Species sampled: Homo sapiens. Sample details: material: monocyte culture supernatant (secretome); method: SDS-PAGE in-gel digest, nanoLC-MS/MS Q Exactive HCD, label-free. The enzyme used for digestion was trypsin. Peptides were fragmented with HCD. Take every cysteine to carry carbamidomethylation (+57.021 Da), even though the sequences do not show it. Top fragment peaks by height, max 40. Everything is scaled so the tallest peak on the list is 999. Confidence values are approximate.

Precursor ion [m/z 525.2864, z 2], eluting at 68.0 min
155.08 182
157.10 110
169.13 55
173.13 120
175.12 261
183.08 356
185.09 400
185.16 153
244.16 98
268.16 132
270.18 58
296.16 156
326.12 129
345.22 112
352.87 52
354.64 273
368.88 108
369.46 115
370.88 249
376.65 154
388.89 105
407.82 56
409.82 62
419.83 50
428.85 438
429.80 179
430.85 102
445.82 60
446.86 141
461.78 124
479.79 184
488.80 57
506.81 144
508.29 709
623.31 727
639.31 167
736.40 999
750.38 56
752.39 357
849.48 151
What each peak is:
y1 +R	175.12
y3 +GI	345.22
y4 +Y	508.29
y5 +D	623.31
y6 +I	736.40
y7 +I	849.48
b2-H2O	183.08
b3-H2O	296.16
Potential peptides:
#1 (ac)-TGIIDYGIR, confident, 99%
Calculated monoisotopic mass: 1048.5553 Da
Share of listed intensity explained: 43%
Bonds covered: 6 of 8
Measured neutral mass: 1048.558 Da
Residues whose order the peaks leave open: T1-G2, G7-I8